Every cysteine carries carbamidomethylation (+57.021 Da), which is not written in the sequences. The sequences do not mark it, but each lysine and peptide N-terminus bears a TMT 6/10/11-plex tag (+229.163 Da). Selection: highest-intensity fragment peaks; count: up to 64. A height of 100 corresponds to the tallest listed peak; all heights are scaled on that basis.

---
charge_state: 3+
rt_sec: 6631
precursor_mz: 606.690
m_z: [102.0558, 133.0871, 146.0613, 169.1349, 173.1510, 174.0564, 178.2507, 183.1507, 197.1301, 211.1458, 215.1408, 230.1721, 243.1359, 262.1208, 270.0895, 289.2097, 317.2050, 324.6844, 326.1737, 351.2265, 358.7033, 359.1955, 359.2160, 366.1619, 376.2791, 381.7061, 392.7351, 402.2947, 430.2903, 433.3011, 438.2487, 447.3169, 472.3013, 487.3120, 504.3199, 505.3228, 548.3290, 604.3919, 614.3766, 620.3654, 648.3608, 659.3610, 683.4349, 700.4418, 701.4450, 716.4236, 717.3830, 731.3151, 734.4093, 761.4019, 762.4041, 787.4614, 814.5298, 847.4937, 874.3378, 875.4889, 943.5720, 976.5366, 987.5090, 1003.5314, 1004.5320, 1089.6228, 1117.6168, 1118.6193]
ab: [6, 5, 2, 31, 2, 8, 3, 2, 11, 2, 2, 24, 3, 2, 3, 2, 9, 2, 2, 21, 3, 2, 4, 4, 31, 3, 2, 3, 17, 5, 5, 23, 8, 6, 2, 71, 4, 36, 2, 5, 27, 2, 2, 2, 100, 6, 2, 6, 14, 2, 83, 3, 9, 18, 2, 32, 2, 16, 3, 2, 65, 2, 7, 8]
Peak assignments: y1 at 376.2791; y2 at 505.3228; y3 at 604.3919; y4 at 701.4450; y4^2 at 351.2265; y5 at 814.5298; y6 at 943.5720; b1 at 317.2050; b2 at 430.2903; b3 at 648.3608; b4 at 762.4041; b5 at 875.4889; b6 at 1004.5320; b7 at 1117.6168; y2-H2O at 487.3120; y4-H2O at 683.4349; b6-NH3 at 987.5090; a1 at 289.2097; a2 at 402.2947; a3 at 620.3654; a4 at 734.4093; a5 at 847.4937; a6 at 976.5366; a7 at 1089.6228; internal PV-CO at 169.1349; internal LP-CO at 183.1507; internal PV at 197.1301; internal LP at 211.1458; internal LE-CO at 215.1408; internal LE at 243.1359; internal PVE at 326.1737; E immonium at 102.0558; tag ion at 230.1721; b7 13C at 1118.6193
Interpretation: SLW[Dioxidation]NLELPVEK
ID confidence: good, 90%
Also possible: none in contention
Calculated mass: 1817.0340 Da
Intensity explained: 85%
Backbone bonds with an ion: 10 of 10
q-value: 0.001
Protein match: Isoleucine--tRNA ligase (ileS, B8FT35)
Residues: 275-285
Protein's organism: Desulfitobacterium hafniense
Neutral mass: 1817.048 Da
Order not shown by the fragments: none

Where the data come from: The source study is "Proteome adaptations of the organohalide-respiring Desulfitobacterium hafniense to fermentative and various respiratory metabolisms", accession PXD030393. The biological source of the sample is Desulfitobacterium hafniense DCB-2. Experimental condition: strain: DCB-2; material: cells; extract: OFF-Gel peptide fraction; fraction: 02. Enzyme used for proteolysis: trypsin. The spectra come from Orbitrap Fusion Lumos, and fragmentation was by HCD.